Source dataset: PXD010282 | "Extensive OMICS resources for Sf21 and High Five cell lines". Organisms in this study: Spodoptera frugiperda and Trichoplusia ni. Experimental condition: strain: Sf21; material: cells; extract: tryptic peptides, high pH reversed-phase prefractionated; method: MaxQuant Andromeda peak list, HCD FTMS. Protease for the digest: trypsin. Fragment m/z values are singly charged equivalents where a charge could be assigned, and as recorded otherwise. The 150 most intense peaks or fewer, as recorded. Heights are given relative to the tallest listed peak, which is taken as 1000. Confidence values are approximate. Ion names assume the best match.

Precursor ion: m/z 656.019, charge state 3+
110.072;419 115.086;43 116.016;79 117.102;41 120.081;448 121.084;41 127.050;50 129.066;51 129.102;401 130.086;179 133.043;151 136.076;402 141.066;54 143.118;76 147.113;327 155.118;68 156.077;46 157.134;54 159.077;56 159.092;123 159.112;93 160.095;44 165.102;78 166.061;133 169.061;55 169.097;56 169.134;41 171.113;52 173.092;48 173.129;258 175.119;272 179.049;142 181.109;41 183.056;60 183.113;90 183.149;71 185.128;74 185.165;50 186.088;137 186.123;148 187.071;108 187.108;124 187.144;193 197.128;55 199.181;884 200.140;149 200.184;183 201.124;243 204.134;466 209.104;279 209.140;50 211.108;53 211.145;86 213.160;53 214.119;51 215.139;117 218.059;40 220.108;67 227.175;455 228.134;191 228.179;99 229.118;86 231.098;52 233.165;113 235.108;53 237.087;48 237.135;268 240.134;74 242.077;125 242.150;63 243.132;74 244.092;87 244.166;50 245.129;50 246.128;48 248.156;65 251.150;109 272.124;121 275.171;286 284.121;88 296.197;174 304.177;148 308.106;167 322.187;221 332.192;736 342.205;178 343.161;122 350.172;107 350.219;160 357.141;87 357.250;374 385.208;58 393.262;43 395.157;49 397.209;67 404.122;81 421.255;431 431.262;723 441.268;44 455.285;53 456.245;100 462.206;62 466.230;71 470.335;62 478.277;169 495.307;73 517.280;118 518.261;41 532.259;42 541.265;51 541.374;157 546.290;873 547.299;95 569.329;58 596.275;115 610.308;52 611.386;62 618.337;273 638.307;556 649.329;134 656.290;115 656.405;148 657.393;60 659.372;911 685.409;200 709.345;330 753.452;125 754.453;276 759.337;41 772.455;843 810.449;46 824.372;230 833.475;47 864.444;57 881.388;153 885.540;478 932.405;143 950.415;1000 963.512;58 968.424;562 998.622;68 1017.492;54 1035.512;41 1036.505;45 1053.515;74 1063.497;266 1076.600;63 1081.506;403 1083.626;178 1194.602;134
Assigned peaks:
147.113  y1 +K
204.134  y2 +G
275.171  y3 +A
332.192  y4 +G
431.262  y5 +V
546.290  y6 +D
659.372  y7 +I
772.455  y8 +L
885.540  y9 +L
998.622  y10 +L
209.104  b2 +HA
322.187  b3 +L
421.255  b4 +V
478.277  b5 +G
638.307  b6 +C[+57.0215]
709.345  b7 +A
824.372  b8 +D
881.388  b9 +G
968.424  b10 +S
1081.506  b11 +L
1194.602  b12 +L
129.102  y1-H2O
130.086  y1-NH3
186.123  y2-H2O
187.108  y2-NH3
754.453  y8-H2O
304.177  b3-H2O
950.415  b10-H2O
1063.497  b11-H2O
181.109  a2
393.262  a4
610.308  a6
1053.515  a11
129.066  internal GA
157.134  internal AL-CO
159.077  internal AD-CO
173.129  internal SL-CO
183.113  internal SL-H2O
185.128  internal AL
185.165  internal LV-CO
186.088  internal GAG
187.071  internal AD
199.181  internal LL-CO
201.124  internal SL
213.160  internal LV
218.059  internal GC[+57.0215]
227.175  internal LL
228.134  internal VGA
229.118  internal ID
244.092  internal ADG
272.124  internal DVG
342.205  internal LID
343.161  internal DVGA
385.208  internal IDVG
404.122  internal GC[+57.0215]AD
441.268  internal LIDV
455.285  internal LLID
110.072  Imm-H
133.043  Imm-C(cam)
200.184  internal LL-CO isotope
228.179  internal LL isotope
Shortlist:
  HALVGC[+57.0215]ADGSLLLIDVGAGK (prob. 99%)
Calculated mass: 1965.0353 Da; Matched intensity: 65%; Cleavages seen: 18 of 19; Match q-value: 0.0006; Precursor neutral mass: 1965.035 Da; Order taken from the database: H1-A2